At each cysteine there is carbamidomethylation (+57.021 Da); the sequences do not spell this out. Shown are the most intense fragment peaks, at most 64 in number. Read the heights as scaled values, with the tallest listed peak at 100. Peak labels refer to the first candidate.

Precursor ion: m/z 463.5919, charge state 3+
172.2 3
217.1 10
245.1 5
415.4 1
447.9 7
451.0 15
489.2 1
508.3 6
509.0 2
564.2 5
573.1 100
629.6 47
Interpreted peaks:
y(9)^2+: 451.0
y(10)^2+: 508.3
y(11)^2+: 573.1
y(12)^2+: 629.6
b(2): 245.1
b(4): 489.2
a(2) or y(2)-NH3: 217.1
Interpretation: MLEDAGLRVVASK
P(correct): 0.90
Chemical formula: C59H105N17O19S
Error: +3.3 ppm
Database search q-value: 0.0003
Protein match: Nucleoside diphosphate kinase (ndk, B5ZWZ6)
Protein positions: 26-38
Organism: Rhizobium leguminosarum
Neutral mass: 1387.754 Da
Order taken from the database: A5-K13

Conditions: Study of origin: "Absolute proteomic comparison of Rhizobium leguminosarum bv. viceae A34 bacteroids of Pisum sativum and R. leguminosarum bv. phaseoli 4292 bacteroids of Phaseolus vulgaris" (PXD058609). Bacteroids purified from nodules, proteins acetone-precipitated, reduced, alkylated, digested with trypsin/Lys-C, spiked with Hi3 Phos B standard; nanoACQUITY UPLC 100 min gradient, LTQ-Orbitrap. Sample conditions: material: root nodule bacteroids. enzyme=trypsin. Acquisition: CID on LTQ Orbitrap. Fragments were measured at unit resolution, so match them within 0.5 m/z.